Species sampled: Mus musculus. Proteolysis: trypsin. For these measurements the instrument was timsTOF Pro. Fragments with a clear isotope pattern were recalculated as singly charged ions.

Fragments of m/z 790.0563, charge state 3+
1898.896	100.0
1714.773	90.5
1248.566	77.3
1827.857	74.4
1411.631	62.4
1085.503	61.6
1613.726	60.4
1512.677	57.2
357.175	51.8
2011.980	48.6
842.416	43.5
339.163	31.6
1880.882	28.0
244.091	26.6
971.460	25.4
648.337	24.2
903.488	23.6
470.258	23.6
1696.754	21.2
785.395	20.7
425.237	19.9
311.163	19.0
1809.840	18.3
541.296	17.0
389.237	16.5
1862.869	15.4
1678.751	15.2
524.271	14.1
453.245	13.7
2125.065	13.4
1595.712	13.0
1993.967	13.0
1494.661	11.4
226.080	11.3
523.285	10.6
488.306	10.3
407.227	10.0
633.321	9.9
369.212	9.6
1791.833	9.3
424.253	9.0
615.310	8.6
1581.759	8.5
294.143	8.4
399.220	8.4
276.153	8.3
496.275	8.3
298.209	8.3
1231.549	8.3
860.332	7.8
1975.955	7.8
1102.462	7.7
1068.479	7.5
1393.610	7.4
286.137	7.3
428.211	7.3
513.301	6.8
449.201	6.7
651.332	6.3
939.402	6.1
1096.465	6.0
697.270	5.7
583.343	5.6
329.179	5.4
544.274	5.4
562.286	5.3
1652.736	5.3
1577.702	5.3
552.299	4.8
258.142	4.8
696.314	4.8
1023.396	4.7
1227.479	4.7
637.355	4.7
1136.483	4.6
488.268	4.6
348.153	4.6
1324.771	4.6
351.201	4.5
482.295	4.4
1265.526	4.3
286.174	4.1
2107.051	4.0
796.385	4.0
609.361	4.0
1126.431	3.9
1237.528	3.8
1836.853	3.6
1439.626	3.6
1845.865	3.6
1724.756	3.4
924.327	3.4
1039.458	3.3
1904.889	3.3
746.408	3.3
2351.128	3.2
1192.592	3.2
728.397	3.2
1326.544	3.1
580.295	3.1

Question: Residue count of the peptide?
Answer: 20 residues in total.

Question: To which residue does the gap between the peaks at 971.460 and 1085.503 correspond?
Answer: The separation is 114.043, consistent with asparagine (N) at residue mass 114.043.

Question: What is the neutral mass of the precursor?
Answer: First m/z − 1.00728, then × 3: 2367.147 Da.

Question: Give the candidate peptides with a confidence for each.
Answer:
#1 ENLLALTTTYYNEGHC[+57.0215]VLEK (prob. 99%)

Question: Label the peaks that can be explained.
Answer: 226.080 (b2-H2O); 244.091 (b2); 258.142 (y2-H2O); 276.153 (y2); 286.174 (ALT internal); 298.209 (LLA internal); 329.179 (a3); 339.163 (b3-H2O); 357.175 (b3); 389.237 (y3); 470.258 (b4); 488.306 (y4); 513.301 (a5); 523.285 (b5-H2O); 524.271 (b5-NH3); 541.296 (b5); 637.355 (b6-NH3); 648.337 (y5); 785.395 (y6); 842.416 (y7); 971.460 (y8); 1068.479 (y9-NH3); 1085.503 (y9); 1231.549 (y10-NH3); 1248.566 (y10); 1393.610 (y11-H2O); 1411.631 (y11); 1494.661 (y12-H2O); 1512.677 (y12); 1595.712 (y13-H2O); 1613.726 (y13); 1696.754 (y14-H2O); 1714.773 (y14); 1809.840 (y15-H2O); 1827.857 (y15); 1898.896 (y16); 1993.967 (y17-H2O); 2011.980 (y17); 2107.051 (y18-H2O); 2125.065 (y18)

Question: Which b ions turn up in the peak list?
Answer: b2, b3, b4 and b5.

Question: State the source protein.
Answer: Epididymal-specific lipocalin-5 (Lcn5, A2AJB7), residues 74 to 93.

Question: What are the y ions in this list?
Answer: y2, y3, y4, y5, y6, y7, y8, y9, y10, y11, y12, y13, y14, y15, y16, y17 and y18.